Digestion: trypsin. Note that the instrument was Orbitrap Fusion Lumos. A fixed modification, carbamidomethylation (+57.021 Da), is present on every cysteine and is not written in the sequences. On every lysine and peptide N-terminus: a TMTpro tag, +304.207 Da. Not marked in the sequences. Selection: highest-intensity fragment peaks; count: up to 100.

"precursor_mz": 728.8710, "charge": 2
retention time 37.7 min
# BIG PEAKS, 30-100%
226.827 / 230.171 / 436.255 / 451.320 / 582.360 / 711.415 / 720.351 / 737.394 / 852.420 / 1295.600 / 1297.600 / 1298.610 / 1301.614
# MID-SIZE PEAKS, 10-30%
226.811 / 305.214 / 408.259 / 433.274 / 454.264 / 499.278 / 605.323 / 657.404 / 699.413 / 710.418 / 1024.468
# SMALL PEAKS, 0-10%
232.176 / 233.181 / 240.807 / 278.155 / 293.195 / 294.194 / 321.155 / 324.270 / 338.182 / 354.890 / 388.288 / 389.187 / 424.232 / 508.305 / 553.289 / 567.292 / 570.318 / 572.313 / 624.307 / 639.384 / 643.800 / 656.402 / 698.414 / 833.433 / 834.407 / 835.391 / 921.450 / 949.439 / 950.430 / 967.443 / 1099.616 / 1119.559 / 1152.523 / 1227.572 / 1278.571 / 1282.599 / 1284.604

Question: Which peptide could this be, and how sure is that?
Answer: QGN[Deamidated]DIGTQYR 99%

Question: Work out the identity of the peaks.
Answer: [(338.182, "y2"), (567.292, "y4"), (624.307, "y5"), (737.394, "y6"), (852.420, "y7"), (967.443, "y8"), (1024.468, "y9"), (433.274, "b1"), (605.323, "b3"), (720.351, "b4"), (833.433, "b5"), (1119.559, "b8"), (321.155, "y2-NH3"), (834.407, "y7-H2O"), (835.391, "y7-NH3"), (949.439, "y8-H2O"), (950.430, "y8-NH3"), (305.214, "cleaved tag")]

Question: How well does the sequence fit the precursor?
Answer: Theoretical m/z 728.8712; mass error -0.3 ppm.